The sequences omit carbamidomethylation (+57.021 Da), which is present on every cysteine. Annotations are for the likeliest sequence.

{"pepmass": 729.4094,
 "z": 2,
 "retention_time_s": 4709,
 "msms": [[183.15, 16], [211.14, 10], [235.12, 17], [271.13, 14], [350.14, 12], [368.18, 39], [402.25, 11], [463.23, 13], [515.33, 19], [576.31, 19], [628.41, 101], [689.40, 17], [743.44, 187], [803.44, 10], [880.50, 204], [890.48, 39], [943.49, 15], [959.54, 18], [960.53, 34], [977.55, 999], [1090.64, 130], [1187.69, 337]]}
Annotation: 402.25 (y3), 515.33 (y4), 628.41 (y5), 743.44 (y6), 880.50 (y7), 977.55 (y8), 1090.64 (y9), 1187.69 (y10), 271.13 (b2), 368.18 (b3), 943.49 (b8), 959.54 (y8-H2O), 960.53 (y8-NH3), 183.15 (IP-CO internal), 211.14 (IP internal), 235.12 (PH internal), 350.14 (PHD internal), 463.23 (LPHD internal), 576.31 (PHDLL internal), 689.40 (PHDLLL internal)
Best hit: (fo)-EIPLPHDLLLNR [probable, 85%]
Mods: formylation on the N-terminus; Molecular formula: C66H108N18O19; Theoretical neutral mass: 1456.8038 Da; Precursor mass error: +0.3 ppm; Intensity explained: 98%; Bonds covered: 8 of 11; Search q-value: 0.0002; From protein: Photosystem I P700 chlorophyll a apoprotein A1 (psaA, P12154); Species: Chlamydomonas reinhardtii; Precursor neutral mass: 1456.804 Da; Residues whose order the peaks leave open: E1-I2, L10-R12

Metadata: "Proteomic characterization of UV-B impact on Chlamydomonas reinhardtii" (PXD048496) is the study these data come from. This sample is of Chlamydomonas reinhardtii origin. Sample conditions: material: cells, membrane-enriched pellet; treatment: UV-B; time: 16 h; medium: High Salt Medium. Proteins were digested with trypsin. The instrument in this experiment was Q Exactive HF.